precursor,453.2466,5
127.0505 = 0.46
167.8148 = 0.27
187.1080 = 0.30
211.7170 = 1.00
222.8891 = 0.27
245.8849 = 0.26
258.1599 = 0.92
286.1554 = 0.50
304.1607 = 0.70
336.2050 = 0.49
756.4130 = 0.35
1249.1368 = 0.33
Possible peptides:
1. WVLVDLGDVVVHVFHKDER, probability 0.60
Fragment annotation: 258.1599 a2, 286.1554 b2, 304.1607 y2, 336.2050 VVH internal

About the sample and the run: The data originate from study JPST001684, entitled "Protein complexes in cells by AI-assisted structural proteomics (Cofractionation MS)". Taxonomy: Bacillus subtilis subsp. subtilis str. 168. Digestion of the proteins employed trypsin. The experiment used Q Exactive as its mass spectrometer.